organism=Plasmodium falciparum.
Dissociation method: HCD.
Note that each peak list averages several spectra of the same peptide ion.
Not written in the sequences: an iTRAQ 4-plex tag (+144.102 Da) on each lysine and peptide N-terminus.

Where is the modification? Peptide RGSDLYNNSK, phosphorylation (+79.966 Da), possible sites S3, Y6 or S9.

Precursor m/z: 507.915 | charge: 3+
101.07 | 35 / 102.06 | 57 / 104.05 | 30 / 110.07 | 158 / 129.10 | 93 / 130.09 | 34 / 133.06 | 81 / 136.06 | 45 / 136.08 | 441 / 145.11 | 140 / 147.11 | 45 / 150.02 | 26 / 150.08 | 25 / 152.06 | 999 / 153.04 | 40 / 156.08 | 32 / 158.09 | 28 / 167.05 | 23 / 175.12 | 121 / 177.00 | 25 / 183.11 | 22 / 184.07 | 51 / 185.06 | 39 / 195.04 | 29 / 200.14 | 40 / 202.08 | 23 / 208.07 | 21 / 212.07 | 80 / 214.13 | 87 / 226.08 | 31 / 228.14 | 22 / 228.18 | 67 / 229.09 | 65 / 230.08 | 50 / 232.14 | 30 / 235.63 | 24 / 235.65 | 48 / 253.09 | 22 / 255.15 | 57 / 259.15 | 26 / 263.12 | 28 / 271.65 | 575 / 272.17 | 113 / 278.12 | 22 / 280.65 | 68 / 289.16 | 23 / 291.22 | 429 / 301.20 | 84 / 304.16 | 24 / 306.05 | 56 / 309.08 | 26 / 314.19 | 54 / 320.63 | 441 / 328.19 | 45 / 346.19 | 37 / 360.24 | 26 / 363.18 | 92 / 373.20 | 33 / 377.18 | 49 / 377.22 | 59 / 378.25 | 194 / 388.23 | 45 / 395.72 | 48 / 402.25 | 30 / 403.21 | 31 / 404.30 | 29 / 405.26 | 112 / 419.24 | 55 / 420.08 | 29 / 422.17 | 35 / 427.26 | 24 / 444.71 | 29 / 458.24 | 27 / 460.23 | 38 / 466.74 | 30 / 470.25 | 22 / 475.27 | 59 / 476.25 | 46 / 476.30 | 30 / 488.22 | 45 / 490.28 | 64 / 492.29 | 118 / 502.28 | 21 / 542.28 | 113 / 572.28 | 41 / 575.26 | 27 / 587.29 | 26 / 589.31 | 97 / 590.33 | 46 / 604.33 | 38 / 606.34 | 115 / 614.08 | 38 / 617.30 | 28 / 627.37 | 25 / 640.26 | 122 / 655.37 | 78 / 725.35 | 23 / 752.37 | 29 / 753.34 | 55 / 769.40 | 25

Supporting ion data: b(4)++ at 320.63, b(4) at 640.26 and b(5) at 753.34. Fit: S3, not Y6. b(4)++ at 320.63, y(2) at 378.25 and b(4) at 640.26 can be matched with the modification on S3, but not with it on S9. It is on S3, making the peptide RGS(+79.97)DLYNNSK.

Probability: 0.99
Peak assignments: 136.08 immonium Y | 145.11 intact tag | 184.07 NS-H2O internal | 202.08 NS internal | 214.13 b(3)-H3PO4++ | 229.09 NN internal | 263.12 b(3)++ | 271.65 b(4)-H3PO4++ | 278.12 YN internal | 291.22 y(1) | 320.63 b(4)++ | 328.19 b(5)-H3PO4++ | 360.24 y(2)-H2O | 377.18 b(5)++ | 378.25 y(2) | 427.26 b(3)-H3PO4 | 466.74 b(7)-H3PO4++ | 492.29 y(3) | 542.28 b(4)-H3PO4 | 589.31 y(4)-NH3 | 606.34 y(4) | 640.26 b(4) | 655.37 b(5)-H3PO4 | 725.35 a(5) | 752.37 y(5)-NH3 | 753.34 b(5) | 769.40 y(5)